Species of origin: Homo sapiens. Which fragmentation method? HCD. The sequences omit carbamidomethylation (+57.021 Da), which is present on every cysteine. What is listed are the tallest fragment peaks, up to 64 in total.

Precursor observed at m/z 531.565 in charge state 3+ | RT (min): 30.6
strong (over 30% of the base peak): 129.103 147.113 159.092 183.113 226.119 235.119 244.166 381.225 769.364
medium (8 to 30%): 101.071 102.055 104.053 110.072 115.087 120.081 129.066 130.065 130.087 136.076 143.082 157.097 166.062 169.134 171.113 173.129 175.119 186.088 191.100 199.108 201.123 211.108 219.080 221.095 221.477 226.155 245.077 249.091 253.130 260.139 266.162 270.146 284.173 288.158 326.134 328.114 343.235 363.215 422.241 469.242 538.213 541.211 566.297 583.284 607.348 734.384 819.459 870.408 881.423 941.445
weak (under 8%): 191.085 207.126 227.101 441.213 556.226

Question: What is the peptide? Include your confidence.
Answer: M[+15.9949]TSMGQATWSDPHK
Estimated probability: 90%
Other contenders: MTSM[+15.9949]GQATWSDPHK - 5%

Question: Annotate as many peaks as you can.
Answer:
101.071,immonium Q
104.053,immonium M
110.072,immonium H
129.103,y1-H2O
130.087,y1-NH3
147.113,y1
159.092,immonium W
221.095,a2
249.091,b2
266.162,y2-H2O
284.173,y2
363.215,y3-H2O
381.225,y3
583.284,y5
769.364,y6
870.408,y7
941.445,y8

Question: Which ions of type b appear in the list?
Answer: b2.

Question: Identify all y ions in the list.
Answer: y1, y2, y3, y5, y6, y7 and y8.